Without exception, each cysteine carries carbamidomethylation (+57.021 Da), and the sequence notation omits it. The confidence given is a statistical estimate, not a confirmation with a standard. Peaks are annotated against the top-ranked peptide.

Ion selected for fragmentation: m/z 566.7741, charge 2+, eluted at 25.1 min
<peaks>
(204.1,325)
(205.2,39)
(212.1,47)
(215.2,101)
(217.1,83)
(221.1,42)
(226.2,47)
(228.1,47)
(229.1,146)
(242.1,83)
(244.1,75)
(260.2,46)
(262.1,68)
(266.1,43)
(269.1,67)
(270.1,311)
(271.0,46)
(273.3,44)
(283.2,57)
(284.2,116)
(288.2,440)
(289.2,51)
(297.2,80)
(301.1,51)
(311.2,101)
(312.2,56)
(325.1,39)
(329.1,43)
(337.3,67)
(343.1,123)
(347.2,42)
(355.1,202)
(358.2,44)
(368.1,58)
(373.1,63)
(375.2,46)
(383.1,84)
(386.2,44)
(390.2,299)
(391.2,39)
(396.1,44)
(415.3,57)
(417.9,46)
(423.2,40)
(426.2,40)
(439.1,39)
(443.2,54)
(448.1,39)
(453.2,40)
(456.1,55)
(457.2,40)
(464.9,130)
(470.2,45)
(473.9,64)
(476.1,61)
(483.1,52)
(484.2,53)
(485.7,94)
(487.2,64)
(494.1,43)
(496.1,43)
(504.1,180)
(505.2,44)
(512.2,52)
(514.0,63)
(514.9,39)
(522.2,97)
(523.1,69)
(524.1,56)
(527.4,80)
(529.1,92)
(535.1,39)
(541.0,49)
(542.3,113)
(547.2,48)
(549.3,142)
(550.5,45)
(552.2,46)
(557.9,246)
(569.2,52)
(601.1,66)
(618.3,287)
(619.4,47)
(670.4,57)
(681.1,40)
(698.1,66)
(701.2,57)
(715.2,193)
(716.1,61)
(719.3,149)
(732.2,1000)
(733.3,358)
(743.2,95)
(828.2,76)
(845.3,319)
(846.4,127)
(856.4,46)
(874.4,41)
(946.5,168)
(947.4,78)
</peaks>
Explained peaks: 204.1: y2+ +GK, 390.2: y3+ +W, 504.1: y4+ +N, 618.3: y5+ +N, 732.2: y6+ +N, 845.3: y7+ +L, 946.5: y8+ +T, 288.2: b3+ +ADT, 743.2: b7+, 270.1: b3-H2O+, 383.1: b4-H2O+, 715.2: y6-NH3+ or a7+, 557.9: precursor-H2O++, 391.2: y3+ M+1, 505.2: y4+ M+1, 619.4: y5+ M+1, 733.3: y6+ M+1, 846.4: y7+ M+1, 947.4: y8+ M+1
Shortlist:
#1 ADTLNNNWGK	99%
Formula: C48H73N15O17
Protein: ESX secretion system protein YueB (yueB, O32101)
Location: 845-854

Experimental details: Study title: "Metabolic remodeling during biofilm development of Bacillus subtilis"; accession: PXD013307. Sample species: Bacillus subtilis subsp. subtilis NCIB 3610 = ATCC 6051 = DSM 10. Recorded for this sample: strain: NCIB 3610; material: pellicle biofilm cells; time: 32 h. Protease: trypsin. The data were collected using HCD fragmentation. MS2 resolution: low (0.5 m/z tolerance).